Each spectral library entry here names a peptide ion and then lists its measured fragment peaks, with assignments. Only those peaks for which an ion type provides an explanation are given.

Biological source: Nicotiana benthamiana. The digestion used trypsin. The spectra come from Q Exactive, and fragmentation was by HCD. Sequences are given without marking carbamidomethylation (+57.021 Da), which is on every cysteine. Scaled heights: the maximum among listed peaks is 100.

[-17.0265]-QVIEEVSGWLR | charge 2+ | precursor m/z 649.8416
159.09=24.88 Imm-W
175.12=34.77 y1
201.12=13.42 internal EV-CO
213.16=6.00 internal VI
215.14=18.76 internal IE-CO
229.12=11.66 internal EV
241.08=9.97 internal EE-H2O
243.13=38.77 internal IE
259.09=32.76 internal EE
288.20=18.09 y2
296.20=13.02 a3
324.19=29.54 b3
358.16=7.81 internal EEV
372.18=23.51 internal IEE
453.23=28.98 b4
531.31=35.67 y4
582.28=11.60 b5
618.34=100.00 y5
717.40=74.51 y6
846.45=63.57 y7
957.48=14.84 y8-H2O
975.48=54.10 y8
Probability: 0.99

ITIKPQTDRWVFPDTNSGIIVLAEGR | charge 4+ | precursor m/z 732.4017
175.12=14.76 y1
185.16=26.83 internal IV-CO
197.13=14.36 b2-H2O
213.16=20.54 internal IV
215.14=14.64 b2
216.10=8.77 internal TN
232.14=19.36 y2
242.19=9.19 internal IK
310.21=14.99 b3-H2O
361.18=14.64 y3
432.22=56.20 y4
545.30=100.00 y5
644.37=96.92 y6
667.35=9.20 b17^3+
669.88=12.17 b11^2+
743.41=26.49 b12^2+
757.46=96.73 y7
849.46=19.59 b14^2+
870.54=8.51 y8
890.96=7.08 b15-H2O^2+
899.97=11.17 b15^2+
927.56=21.63 y9
956.99=7.85 b16^2+
1014.59=8.69 y10
1020.02=16.06 b18-H2O^2+
1029.03=64.26 b18^2+
1076.55=5.75 b19-H2O^2+
1077.05=8.80 b19-NH3^2+
1085.57=37.70 b19^2+
1142.11=8.64 b20^2+
1338.75=8.97 b11
1485.82=12.56 b12
Probability: 0.99

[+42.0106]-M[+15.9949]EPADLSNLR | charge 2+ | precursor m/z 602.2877
175.12=31.90 y1
190.05=74.95 b1
284.12=28.08 internal PAD
288.20=14.34 y2
443.24=16.36 y8^2+
489.28=29.70 y4
717.39=33.60 y6
885.48=100.00 y8
1014.52=38.86 y9
Probability: 0.99